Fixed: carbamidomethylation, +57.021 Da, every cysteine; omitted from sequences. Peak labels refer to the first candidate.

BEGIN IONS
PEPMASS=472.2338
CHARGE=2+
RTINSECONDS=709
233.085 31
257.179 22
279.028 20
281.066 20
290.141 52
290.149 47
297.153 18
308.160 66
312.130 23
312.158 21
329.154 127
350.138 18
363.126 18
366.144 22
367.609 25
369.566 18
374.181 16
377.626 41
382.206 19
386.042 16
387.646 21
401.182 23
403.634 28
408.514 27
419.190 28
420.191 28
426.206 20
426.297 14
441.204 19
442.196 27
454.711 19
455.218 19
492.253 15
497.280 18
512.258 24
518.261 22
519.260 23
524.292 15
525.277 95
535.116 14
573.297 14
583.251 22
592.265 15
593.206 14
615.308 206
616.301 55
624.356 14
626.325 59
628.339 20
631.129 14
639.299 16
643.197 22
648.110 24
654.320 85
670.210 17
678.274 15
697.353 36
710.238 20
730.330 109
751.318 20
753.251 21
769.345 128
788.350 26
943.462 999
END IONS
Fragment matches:
290.149 y2 +DR
419.190 y3 +E
518.261 y4 +V
615.308 y5 +P
308.160 y5(2+)
730.330 y6 +D
329.154 b3 +GRD
426.206 b4 +P
525.277 b5 +V
654.320 b6 +E
769.345 b7 +D
401.182 y3-18
312.130 b3-17
497.280 a5
626.325 a6
943.462 p
Potential peptides:
- GRDPVEDR (99%)
Theoretical neutral mass: 942.4519 Da; Precursor mass error: +1.2 ppm; Share of listed intensity explained: 66%; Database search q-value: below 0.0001; Observed mass: 942.453 Da

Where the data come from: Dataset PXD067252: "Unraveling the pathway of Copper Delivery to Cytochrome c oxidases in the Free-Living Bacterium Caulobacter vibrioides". Origin (species): Caulobacter vibrioides NA1000. Recorded for this sample: strain: NA1000; material: whole cells. Digestion: trypsin. Acquisition was done on timsTOF Pro.